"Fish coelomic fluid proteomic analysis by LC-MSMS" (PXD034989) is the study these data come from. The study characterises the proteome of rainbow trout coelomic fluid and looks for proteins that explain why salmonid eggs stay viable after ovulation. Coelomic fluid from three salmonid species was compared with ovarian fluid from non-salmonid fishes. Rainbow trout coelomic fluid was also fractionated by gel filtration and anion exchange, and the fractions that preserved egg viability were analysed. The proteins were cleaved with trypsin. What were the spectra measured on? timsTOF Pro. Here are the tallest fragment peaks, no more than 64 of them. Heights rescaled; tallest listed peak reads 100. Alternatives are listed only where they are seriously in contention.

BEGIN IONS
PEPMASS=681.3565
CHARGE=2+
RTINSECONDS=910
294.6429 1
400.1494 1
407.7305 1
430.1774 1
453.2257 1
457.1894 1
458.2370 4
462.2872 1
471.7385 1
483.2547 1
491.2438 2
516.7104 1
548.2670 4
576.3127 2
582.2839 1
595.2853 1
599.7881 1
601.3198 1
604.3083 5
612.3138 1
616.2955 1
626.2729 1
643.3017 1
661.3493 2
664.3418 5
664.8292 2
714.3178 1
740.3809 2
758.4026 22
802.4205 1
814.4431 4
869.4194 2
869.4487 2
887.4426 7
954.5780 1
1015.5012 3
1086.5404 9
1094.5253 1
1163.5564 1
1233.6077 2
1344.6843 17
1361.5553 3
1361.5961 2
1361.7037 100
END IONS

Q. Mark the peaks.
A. {"458.24": "b4-NH3", "483.25": "internal-PLGSQ", "491.24": "y4", "548.27": "y5", "576.31": "a5", "599.79": "b11-NH3++", "604.31": "b5", "661.35": "y6", "758.40": "y7", "814.44": "b7", "887.44": "y8", "1015.50": "y9", "1233.61": "y11", "1361.70": "p"}

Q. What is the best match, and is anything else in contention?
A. KFAQEPLGSQEK
Confidence: confident
Alternative assignments: none found

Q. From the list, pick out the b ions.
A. b5 and b7.